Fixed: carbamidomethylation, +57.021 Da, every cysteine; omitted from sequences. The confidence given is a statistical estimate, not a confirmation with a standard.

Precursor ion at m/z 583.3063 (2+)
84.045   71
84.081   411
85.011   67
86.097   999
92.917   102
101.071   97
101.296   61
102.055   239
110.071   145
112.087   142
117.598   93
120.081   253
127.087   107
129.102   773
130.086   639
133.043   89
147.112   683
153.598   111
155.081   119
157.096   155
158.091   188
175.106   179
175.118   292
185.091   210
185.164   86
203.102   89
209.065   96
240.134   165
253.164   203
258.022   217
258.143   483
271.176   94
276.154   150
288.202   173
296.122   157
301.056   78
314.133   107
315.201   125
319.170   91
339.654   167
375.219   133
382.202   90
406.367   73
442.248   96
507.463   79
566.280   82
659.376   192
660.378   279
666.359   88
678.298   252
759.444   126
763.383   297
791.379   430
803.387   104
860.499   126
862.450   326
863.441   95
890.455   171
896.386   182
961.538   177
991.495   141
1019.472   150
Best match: FRDVCLVEK
Match probability: 0.90
Chemical formula: C51H84N14O15S | Theoretical neutral mass: 1164.5961 Da | Error: +1.6 ppm | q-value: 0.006 | Protein: Uncharacterized protein (NITMOv2_1130, A0A0K2G9B3) | Residues: 20-28 | Neutral mass: 1164.598 Da | Order not fixed by the main ion series: F1-C5
Matched peaks: imm E-H2O (84.045), imm K-NH3 (84.081), imm L/I (86.097), imm E (102.055), imm R-NH3 (112.087), imm F (120.081), y1-H2O (129.102), y1-NH3 (130.086), imm C(cam) (133.043), y1 (147.112), y2-H2O (258.143), y2 (276.154), b5^2 (339.654), y3 (375.219), b5 (678.298), a6 (763.383), b6 (791.379), a7 (862.450), b7 (890.455), a8 (991.495), b8 (1019.472)

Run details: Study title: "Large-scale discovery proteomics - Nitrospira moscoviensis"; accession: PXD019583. The sample was taken from Nitrospira moscoviensis. Sample details: run type: fraction series; strain: M-1; genome: NZ_CP011801.1; material: cells; medium: NOB mineral salts medium with nitrite; setting: membrane bioreactor, steady state; extract: soluble protein fraction, high pH reversed-phase fractionated; fraction: high pH fraction 4. Digestion of the proteins employed trypsin. Spectra were acquired on Q Exactive.